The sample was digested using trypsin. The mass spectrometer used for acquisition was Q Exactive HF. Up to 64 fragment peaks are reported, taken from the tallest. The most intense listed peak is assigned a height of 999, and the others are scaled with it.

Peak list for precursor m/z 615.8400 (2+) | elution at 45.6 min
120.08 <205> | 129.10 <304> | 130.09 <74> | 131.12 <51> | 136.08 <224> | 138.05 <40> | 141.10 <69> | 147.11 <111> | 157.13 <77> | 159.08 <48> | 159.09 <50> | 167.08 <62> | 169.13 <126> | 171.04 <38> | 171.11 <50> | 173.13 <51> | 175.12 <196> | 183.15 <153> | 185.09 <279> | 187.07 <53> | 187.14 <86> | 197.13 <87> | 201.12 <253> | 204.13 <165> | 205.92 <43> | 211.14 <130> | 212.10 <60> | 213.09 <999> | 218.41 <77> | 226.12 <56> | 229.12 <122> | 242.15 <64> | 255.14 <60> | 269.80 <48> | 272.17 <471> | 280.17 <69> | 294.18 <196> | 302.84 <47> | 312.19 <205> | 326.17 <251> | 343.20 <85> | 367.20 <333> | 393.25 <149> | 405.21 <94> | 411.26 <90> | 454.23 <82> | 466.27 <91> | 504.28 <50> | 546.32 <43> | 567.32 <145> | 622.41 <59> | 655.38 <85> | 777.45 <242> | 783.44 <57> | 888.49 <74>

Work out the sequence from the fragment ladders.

Given a precursor m/z of 615.8400 and a charge of 2+, the neutral mass equals 1229.665 Da.

y-ion ladder, read starting at the C-terminus, from H2O plus a proton (19.018):
y1 147.11: +128.09 = K
y2 204.13: +57.02 = G
y3 367.20: +163.07 = Y
y4 466.27: +99.07 = V
y5 567.32: +101.05 = T
y7 777.45: +210.13 = maybe L/I + P; order not shown
From the final y ion to the whole peptide (MH+): 453.22 = a gap of unknown composition

b ladder, read from the N-terminal end, beginning with a proton (1.007):
b2 213.09: +212.08 = maybe D + P; order not shown
b3 326.17: +113.08 = L/I
b4 454.23: +128.06 = Q

What the steps support is [gap 212.08]LQ[gap 210.13]TVYGK; they leave the rest open. Read L as L or I.

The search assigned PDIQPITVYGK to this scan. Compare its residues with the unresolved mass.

Gap 212.08 -> PD (212.080)
Gap 210.13 -> PI (210.137)
Total: 1229.666 Da calculated, 1229.665 Da from the precursor.

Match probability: 0.99
Annotation: 129.10 (y1-H2O) | 130.09 (y1-NH3) | 136.08 (immonium Y) | 147.11 (y1) | 173.13 (internal TV-CO) | 183.15 (internal PI-CO) | 185.09 (a2) | 201.12 (internal TV) | 204.13 (y2) | 211.14 (internal PI) | 213.09 (b2) | 226.12 (internal QP) | 229.12 (internal DI) | 242.15 (internal IQ) | 294.18 (internal PIT-H2O) | 312.19 (internal PIT) | 326.17 (b3) | 367.20 (y3) | 411.26 (internal PITV) | 454.23 (b4) | 466.27 (y4) | 567.32 (y5) | 777.45 (y7) | 888.49 (y8-NH3)